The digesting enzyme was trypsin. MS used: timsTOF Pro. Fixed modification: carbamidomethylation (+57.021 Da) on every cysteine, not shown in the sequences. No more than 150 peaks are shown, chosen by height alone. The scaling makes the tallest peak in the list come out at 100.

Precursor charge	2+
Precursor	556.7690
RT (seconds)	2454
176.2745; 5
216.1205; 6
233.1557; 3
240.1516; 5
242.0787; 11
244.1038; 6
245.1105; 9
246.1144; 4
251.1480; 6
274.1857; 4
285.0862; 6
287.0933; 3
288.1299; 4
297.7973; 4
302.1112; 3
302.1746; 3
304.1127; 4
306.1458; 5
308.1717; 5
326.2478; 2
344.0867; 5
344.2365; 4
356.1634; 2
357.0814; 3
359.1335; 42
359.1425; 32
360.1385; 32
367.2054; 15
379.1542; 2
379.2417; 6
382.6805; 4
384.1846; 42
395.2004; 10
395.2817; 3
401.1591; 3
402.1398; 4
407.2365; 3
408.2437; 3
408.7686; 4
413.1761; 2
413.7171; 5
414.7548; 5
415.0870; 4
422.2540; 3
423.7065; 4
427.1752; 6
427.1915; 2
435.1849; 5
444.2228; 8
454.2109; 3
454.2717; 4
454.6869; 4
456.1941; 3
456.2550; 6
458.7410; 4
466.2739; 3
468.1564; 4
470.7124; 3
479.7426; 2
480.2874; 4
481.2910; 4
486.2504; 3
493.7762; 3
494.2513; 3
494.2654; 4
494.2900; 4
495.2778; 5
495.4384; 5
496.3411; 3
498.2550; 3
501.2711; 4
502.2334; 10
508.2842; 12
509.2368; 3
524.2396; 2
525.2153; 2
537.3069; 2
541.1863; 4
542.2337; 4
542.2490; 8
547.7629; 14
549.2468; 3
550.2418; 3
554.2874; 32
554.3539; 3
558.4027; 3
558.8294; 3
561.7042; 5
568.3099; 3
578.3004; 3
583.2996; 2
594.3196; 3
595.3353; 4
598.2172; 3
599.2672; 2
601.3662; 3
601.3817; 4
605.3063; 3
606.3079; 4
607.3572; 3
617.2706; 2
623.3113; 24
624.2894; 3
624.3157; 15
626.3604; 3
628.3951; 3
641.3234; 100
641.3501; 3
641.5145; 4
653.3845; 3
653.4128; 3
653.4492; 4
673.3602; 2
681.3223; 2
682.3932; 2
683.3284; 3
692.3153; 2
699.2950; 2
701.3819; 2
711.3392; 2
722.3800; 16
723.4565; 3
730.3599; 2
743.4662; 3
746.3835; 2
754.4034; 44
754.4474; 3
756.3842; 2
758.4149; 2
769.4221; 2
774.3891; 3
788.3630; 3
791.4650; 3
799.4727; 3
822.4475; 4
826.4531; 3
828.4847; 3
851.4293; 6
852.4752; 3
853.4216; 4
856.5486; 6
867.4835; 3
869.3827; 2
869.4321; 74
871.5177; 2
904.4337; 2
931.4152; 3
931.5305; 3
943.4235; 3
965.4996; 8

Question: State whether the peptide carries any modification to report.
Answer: No, none.

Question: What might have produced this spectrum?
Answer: GWDISGLHVE
Match probability: 99%

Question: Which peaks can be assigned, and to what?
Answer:
ion	m/z
y3+	384.1846
y5+	554.2874
y6+	641.3234
y7+	754.4034
y8+	869.4321
b2+	244.1038
b3+	359.1335
y6-H2O+	623.3113
y8-H2O+	851.4293
b4-H2O+	454.2109
b7-H2O+	711.3392
parent-H2O++	547.7629
internal-LH	251.1480
internal-WD	302.1112
internal-GLH	308.1717
internal-SGLH	395.2004
internal-GLHV	407.2365
y6-H2O+ iso1	624.3157

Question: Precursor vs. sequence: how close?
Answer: The error is -5.7 ppm relative to the theoretical m/z of 556.7722.

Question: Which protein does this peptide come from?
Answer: OsmC-related redox protein (CCNA_03093, A0A0H3CDX4), residues 72 to 81.